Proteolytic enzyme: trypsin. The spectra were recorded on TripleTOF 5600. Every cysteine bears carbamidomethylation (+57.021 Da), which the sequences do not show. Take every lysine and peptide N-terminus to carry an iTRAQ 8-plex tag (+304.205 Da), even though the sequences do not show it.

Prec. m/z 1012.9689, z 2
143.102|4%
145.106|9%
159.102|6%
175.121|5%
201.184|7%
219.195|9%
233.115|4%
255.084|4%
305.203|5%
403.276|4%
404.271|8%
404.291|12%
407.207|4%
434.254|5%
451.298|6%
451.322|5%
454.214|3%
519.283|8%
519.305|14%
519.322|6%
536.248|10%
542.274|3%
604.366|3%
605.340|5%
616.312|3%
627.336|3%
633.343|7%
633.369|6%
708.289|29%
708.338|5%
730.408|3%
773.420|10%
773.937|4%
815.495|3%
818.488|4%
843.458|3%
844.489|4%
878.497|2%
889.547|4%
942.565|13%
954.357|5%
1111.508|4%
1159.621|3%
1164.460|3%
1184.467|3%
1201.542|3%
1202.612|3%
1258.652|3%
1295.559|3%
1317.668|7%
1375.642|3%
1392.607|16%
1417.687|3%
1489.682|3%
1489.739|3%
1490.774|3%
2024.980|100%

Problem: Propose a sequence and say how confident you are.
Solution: VDNPIVEMDGDEMTR
How sure: high, 99%

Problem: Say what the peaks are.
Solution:
* 175.12 = y1
* 407.21 = y3
* 519.31 = b2
* 536.25 = y4
* 633.34 = b3
* 708.29 = y6
* 730.41 = b4
* 942.57 = b6
* 954.36 = y8
* 1164.46 = y10-H2O
* 1295.56 = y11
* 1317.67 = b9
* 1392.61 = y12
* 1489.74 = b11